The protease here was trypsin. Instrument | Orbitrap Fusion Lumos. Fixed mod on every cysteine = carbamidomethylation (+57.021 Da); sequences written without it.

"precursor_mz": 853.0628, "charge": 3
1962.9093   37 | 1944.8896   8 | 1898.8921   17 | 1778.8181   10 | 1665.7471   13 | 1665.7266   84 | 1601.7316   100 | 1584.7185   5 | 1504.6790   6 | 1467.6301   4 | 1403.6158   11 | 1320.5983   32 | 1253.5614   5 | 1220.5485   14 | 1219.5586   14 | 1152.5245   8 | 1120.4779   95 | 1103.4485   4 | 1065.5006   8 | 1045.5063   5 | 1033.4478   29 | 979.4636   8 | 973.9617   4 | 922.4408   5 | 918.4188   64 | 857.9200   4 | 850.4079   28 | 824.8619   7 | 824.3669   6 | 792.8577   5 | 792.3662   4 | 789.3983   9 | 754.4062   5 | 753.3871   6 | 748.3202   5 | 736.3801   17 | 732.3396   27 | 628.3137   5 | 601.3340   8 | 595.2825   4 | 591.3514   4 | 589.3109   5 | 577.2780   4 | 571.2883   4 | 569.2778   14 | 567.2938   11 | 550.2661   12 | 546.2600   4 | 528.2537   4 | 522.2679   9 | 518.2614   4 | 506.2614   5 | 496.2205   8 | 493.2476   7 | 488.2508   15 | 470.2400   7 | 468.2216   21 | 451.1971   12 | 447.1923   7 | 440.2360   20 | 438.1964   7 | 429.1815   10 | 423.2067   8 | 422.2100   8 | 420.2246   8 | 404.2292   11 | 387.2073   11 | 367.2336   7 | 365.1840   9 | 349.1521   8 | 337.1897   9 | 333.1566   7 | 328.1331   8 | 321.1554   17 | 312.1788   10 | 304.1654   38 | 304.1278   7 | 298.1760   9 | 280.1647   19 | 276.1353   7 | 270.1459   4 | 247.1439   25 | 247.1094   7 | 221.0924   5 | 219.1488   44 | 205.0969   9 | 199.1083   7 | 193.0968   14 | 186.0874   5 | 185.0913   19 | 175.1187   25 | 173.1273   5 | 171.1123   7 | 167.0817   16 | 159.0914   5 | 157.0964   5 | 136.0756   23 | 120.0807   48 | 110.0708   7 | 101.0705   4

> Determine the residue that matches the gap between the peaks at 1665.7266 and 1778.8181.
The distance between the peaks is 113.0915, which fits the residue mass of leucine or isoleucine (L/I), 113.0841.

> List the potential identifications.
  VFGAGYPSLPTM(ox)TVSDWYEQHR - near certain, 99%

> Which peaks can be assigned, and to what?
| m/z | ion |
|---|---|
| 175.1187 | y1 |
| 312.1788 | y2 |
| 440.2360 | y3 |
| 569.2778 | y4 |
| 732.3396 | y5 |
| 918.4188 | y6 |
| 1033.4478 | y7 |
| 1120.4779 | y8 |
| 1219.5586 | y9 |
| 1320.5983 | y10 |
| 1467.6301 | y11 |
| 1665.7266 | y13 |
| 1778.8181 | y14 |
| 1962.9093 | y16 |
| 247.1439 | b2 |
| 304.1654 | b3 |
| 595.2825 | b6 |
| 423.2067 | y3-NH3 |
| 276.1353 | y4-H2O++ |
| 451.1971 | y6-NH3++ |
| 1103.4485 | y8-NH3 |
| 1504.6790 | y12-CH4SO |
| 1601.7316 | y13-CH4SO |
| 824.3669 | y13-H2O++ |
| 824.8619 | y13-NH3++ |
| 1898.8921 | y16-CH4SO |
| 1944.8896 | y16-H2O |
| 1220.5485 | y21-H2O++ |
| 577.2780 | b6-H2O |
| 219.1488 | a2 |
| 567.2938 | a6 |
| 157.0964 | internal PS-CO |
| 167.0817 | internal PS-H2O |
| 171.1123 | internal PT-CO |
| 185.0913 | internal PS |
| 186.0874 | internal GAG |
| 193.0968 | internal GY-CO |
| 199.1083 | internal PT |
| 205.0969 | internal FG |
| 221.0924 | internal GY |
| 280.1647 | internal PSL-H2O |
| 298.1760 | internal PSL |
| 333.1566 | internal FGAG |
| 349.1521 | internal GAGY |
| 447.1923 | internal PTM(ox)T |
| 546.2600 | internal PTM(ox)TV |
| 101.0705 | imm(Q) |
| 110.0708 | imm(H) |
| 120.0807 | imm(F) |
| 136.0756 | imm(Y) |
| 159.0914 | imm(W) |

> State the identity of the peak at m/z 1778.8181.
At m/z 1778.8181: y14, corresponding to the last 14 residues (LPTMTVSDWYEQHR), charge 1+.

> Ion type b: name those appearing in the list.
b2, b3 and b6.